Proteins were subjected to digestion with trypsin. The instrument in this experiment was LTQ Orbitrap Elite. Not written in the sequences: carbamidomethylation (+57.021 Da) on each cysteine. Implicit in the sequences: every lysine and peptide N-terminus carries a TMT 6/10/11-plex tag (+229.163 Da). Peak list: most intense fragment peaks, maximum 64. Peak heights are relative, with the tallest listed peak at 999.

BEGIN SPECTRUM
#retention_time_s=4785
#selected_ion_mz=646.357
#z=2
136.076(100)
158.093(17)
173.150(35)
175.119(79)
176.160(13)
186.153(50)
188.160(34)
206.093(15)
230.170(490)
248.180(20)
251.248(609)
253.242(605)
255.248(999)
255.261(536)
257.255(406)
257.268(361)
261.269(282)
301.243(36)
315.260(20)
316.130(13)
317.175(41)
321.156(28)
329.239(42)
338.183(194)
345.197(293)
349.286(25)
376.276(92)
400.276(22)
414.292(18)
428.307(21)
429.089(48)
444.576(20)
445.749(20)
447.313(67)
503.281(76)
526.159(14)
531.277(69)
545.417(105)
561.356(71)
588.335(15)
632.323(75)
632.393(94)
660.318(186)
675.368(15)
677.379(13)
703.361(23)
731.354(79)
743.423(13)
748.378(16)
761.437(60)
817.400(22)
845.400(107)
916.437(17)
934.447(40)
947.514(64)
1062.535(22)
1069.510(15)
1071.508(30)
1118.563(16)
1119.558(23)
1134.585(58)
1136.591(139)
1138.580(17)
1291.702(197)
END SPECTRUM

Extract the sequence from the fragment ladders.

In neutral form, the 2+ precursor at m/z 646.357 has a mass of 1290.699 Da.

y ions, from the C-terminus, starting at water plus a proton (19.018):
y1 376.276: +357.258 = K(+229.16)
y2 447.313: +71.037 = A
y3 561.356: +114.043 = N
y4 632.393: +71.037 = A
y5 761.437: +129.044 = E
y6 947.514: +186.077 = W
What remains between the final y ion and the whole peptide (MH+)? 344.19 = D with the terminal +229.16

b ions read from the N-terminal end; the starting point is a proton (1.007):
b1 345.197: +344.190 = D with the terminal +229.16
b2 531.277: +186.080 = W
b3 660.318: +129.041 = E
b4 731.354: +71.036 = A
b5 845.400: +114.046 = N
b6 916.437: +71.037 = A
Difference between MH+ less water and the last b ion: 357.26 = K(+229.16)

For the matched peptide, DWEANAK, the calculated mass is 1290.697 Da.

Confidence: near certain, 99%
Fragment matches: 230.170 -> cleaved tag, 345.197 -> b1, 376.276 -> y1, 447.313 -> y2, 503.281 -> a2, 531.277 -> b2, 561.356 -> y3, 632.323 -> a3, 632.393 -> y4, 660.318 -> b3, 703.361 -> a4, 731.354 -> b4, 743.423 -> y5-H2O, 761.437 -> y5, 817.400 -> a5, 845.400 -> b5, 916.437 -> b6, 947.514 -> y6, 1291.702 -> parent